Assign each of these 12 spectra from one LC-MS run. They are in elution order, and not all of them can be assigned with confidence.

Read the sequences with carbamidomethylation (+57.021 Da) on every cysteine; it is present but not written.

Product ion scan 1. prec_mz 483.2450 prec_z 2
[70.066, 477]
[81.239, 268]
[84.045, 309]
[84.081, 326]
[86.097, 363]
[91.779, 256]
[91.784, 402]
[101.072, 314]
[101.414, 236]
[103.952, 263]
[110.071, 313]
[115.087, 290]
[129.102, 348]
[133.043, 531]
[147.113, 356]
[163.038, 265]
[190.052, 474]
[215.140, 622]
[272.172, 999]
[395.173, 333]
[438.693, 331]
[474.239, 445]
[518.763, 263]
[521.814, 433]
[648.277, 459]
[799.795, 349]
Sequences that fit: unknown

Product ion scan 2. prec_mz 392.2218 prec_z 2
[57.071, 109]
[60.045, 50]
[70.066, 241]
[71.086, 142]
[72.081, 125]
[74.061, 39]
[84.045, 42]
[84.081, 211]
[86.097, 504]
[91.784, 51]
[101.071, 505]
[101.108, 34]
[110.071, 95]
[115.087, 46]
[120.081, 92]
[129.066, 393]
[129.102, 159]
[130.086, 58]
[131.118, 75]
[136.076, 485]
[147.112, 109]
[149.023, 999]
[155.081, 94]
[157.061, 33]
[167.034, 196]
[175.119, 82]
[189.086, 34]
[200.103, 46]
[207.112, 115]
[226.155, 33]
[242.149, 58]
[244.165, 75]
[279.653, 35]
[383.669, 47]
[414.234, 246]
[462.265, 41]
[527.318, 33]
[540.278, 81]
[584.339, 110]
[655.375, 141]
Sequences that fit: {"QLSNPPK": "uncertain, 45%"}
Marked peaks: 60.045 imm(S) | 70.066 imm(P) | 84.045 imm(Q-NH3) | 84.081 imm(K-NH3) | 86.097 imm(L/I) | 101.071 a1 | 101.108 imm(K) | 129.102 y1-H2O | 130.086 y1-NH3 | 147.112 y1 | 226.155 y2-H2O | 242.149 b2 | 244.165 y2 | 540.278 b5 | 655.375 y6

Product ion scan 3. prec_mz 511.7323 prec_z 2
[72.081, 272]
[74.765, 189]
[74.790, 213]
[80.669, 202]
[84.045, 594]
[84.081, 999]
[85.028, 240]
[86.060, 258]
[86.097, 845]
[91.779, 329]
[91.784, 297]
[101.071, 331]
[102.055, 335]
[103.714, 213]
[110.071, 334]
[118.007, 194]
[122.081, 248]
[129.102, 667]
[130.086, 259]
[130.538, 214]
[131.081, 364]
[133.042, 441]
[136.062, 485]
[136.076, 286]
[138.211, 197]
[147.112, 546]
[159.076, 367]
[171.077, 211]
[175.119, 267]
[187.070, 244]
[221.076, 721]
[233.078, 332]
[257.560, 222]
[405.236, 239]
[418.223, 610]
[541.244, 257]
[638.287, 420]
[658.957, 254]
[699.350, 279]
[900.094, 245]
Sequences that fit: not identified

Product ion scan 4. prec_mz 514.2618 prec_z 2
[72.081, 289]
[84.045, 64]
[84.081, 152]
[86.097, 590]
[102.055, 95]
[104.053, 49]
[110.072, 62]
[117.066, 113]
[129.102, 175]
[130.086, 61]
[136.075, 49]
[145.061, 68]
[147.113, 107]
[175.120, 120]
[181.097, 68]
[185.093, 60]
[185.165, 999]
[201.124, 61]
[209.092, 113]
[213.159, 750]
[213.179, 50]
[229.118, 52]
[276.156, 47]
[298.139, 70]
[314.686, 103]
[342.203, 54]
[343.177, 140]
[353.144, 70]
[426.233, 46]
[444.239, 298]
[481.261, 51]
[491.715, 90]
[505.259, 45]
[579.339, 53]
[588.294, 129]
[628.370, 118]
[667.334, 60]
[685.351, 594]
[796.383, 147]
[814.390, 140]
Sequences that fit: {"NVEGPEGLGR": "outside chance, 35%"}
Marked peaks: 72.081 imm(V) | 84.045 imm(E-H2O) | 86.097 imm(L/I) | 102.055 imm(E) | 175.120 y1 | 505.259 prec-H2O 2+ | 685.351 y7 | 796.383 b8 | 814.390 y8

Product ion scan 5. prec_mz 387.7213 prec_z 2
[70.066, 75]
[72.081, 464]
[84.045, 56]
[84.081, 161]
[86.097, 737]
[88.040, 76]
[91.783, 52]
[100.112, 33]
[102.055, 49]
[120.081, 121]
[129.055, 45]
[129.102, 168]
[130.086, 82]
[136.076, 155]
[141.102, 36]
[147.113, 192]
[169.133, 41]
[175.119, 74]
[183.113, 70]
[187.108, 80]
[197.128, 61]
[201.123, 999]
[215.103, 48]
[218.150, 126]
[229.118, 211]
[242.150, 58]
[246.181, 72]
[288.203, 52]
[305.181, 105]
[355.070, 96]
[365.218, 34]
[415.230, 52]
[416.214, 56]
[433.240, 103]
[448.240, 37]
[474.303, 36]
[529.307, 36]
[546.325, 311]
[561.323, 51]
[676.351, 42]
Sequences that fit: {"DLLQSAK": "probable, 90%"}
Formula: C33H59N9O12; Order not shown by the fragments: D1-L2
Marked peaks: 84.045 imm(Q-NH3) | 84.081 imm(K-NH3) | 86.097 imm(L/I) | 88.040 a1 | 129.102 y1-H2O | 130.086 y1-NH3 | 147.113 y1 | 201.123 a2 | 218.150 y2 | 229.118 b2 | 242.150 internal-LQ | 305.181 y3 | 415.230 y4-H2O | 416.214 y4-NH3 | 433.240 y4 | 546.325 y5

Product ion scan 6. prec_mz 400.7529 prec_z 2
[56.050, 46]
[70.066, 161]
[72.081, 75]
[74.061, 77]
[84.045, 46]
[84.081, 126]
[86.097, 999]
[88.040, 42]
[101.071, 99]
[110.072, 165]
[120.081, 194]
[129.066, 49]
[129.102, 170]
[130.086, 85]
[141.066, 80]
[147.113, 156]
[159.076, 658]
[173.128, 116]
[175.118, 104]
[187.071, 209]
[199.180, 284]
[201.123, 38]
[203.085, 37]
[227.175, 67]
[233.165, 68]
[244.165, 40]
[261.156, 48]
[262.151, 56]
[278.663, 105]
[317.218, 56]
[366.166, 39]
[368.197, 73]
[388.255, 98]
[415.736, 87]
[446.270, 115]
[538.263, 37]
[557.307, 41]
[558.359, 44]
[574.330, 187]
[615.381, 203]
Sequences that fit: {"LLQAISR": "uncertain, 55%"}
Marked peaks: 84.045 imm(Q-NH3) | 86.097 imm(L/I) | 101.071 imm(Q) | 175.118 y1 | 199.180 a2 | 227.175 b2 | 262.151 y2 | 278.663 y5-H2O 2+ | 446.270 y4 | 557.307 y5-NH3 | 574.330 y5

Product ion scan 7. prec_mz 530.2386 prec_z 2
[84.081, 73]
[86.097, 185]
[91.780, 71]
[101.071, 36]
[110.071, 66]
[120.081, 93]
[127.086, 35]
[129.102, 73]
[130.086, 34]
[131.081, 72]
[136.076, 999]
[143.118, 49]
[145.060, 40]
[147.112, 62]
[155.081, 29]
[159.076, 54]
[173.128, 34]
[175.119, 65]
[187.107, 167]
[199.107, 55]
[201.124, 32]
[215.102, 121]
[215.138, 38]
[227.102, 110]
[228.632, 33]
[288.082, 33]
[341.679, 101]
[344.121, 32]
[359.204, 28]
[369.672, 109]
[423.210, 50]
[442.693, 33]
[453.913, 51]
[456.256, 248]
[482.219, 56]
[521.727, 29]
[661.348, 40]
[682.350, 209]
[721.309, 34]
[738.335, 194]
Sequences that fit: unassigned

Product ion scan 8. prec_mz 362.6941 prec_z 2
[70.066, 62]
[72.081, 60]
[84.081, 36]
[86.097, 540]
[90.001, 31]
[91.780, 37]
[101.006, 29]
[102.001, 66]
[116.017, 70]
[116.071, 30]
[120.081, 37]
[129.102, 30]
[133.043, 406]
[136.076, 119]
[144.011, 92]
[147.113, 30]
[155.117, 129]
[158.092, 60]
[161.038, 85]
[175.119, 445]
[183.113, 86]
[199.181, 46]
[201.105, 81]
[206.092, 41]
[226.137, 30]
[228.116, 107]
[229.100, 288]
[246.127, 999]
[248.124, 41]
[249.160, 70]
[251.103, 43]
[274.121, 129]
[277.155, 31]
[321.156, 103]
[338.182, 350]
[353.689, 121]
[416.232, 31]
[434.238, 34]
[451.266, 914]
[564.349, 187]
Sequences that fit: no reliable match

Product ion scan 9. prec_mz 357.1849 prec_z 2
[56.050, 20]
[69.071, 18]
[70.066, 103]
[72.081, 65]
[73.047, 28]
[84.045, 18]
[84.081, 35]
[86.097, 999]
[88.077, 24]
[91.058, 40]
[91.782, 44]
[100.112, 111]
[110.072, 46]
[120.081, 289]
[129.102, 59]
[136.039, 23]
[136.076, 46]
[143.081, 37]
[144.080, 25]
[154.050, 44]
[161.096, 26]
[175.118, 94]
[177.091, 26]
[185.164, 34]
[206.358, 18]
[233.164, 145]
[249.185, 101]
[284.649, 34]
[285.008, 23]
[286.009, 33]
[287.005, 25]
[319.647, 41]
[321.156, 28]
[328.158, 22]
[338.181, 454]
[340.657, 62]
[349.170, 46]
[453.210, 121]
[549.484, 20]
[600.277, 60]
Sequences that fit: not identified

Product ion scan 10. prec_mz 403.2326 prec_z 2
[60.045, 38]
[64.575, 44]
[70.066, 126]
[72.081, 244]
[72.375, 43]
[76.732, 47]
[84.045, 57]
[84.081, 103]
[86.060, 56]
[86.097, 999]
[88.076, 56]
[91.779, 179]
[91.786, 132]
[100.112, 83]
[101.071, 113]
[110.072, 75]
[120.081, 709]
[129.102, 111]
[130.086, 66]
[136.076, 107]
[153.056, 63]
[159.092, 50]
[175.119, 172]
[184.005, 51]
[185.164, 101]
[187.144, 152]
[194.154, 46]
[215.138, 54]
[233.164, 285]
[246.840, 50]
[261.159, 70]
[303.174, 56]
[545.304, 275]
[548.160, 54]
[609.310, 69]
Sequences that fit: unassigned

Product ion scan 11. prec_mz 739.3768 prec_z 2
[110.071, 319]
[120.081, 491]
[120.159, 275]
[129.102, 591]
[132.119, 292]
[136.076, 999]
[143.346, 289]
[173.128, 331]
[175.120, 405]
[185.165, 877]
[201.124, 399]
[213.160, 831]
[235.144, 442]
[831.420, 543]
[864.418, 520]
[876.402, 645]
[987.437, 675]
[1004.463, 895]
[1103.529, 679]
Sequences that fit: no peptide assigned

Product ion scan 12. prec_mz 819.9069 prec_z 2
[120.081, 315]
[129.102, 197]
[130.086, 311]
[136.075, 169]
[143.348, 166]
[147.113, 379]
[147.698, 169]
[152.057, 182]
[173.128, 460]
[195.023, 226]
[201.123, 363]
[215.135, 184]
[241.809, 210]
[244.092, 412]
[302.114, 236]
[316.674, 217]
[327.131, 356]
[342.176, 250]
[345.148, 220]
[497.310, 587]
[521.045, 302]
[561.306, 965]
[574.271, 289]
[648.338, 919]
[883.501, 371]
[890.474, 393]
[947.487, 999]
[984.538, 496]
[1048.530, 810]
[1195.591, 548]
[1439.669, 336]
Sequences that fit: no peptide assigned

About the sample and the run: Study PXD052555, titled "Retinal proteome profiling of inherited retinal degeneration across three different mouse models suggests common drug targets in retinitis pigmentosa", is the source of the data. The specimen is from Mus musculus. Retinal proteomes of inherited retinal degeneration mouse models were compared with age- and sex-matched wild-type mice to find shared disease pathways and possible drug targets in retinitis pigmentosa. This set holds the rd10 cohort reared in darkness to postnatal day 28, then moved to cyclic light and sampled at postnatal day 38, with 6 rd10 and 6 wild-type retinas analysed by data-dependent acquisition. Conditions of this sample: material: retina; genotype: Pde6b rd10 homozygous; health: retinitis pigmentosa model; time: postnatal day 38; setting: dark rearing to postnatal day 28, then cyclic light rearing for 9 days; sex: female. The digesting enzyme was trypsin. The instrument was Q Exactive, and the fragmentation method was HCD.